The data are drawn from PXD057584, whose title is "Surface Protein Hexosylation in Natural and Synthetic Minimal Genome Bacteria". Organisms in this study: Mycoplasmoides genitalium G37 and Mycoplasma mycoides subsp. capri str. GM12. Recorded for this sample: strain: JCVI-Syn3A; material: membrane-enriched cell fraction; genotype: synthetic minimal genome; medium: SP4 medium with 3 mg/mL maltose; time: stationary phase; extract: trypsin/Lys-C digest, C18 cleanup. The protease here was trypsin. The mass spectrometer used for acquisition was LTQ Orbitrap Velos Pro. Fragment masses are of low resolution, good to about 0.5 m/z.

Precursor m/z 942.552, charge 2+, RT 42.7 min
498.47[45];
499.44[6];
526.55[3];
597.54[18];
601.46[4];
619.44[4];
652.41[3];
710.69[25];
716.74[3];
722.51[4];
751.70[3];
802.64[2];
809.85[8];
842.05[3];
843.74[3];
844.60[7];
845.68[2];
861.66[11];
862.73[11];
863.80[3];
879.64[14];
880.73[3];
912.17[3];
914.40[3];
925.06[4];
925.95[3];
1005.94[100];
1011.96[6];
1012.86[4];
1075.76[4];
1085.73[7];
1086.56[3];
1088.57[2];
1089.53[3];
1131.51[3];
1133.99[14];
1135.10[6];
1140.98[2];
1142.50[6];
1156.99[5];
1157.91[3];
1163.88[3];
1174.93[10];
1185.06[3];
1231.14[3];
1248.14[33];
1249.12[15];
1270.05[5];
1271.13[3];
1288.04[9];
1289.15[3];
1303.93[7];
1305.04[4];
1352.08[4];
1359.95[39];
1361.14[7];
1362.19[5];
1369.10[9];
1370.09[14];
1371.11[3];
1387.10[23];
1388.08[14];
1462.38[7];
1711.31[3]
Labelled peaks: y4 at 498.47, y5 +V at 597.54, y6 +L at 710.69, y7 +V at 809.85, y9 +PV at 1005.94, y10 +Q at 1133.99, y11 +N at 1248.14, b7 at 751.70, b8 +Q at 879.64, b10 +PV at 1075.76, b11 +V at 1174.93, b12 +L at 1288.04, b13 +V at 1387.10, y11-NH3 at 1231.14, b6-H2O at 619.44, b8-H2O at 861.66, b11-H2O at 1156.99, b12-H2O at 1270.05, b13-H2O at 1369.10, b13-NH3 at 1370.09, y4 isotope at 499.44, b8 isotope at 880.73, y10 isotope at 1135.10, y11 isotope at 1249.12, b12-H2O isotope at 1271.13, b12 isotope at 1289.15, b13-NH3 isotope at 1371.11, b13 isotope at 1388.08
Rank 1: TTGYTINQPVVLVPILR (prob. 99%)
Mods: none; Elemental formula: C87H146N22O24; Calculated mass: 1883.0880 Da; Bond coverage: 7 of 16; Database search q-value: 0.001; From protein: Uracil phosphoribosyltransferase (upp, Q6MS86); Observed mass: 1883.089 Da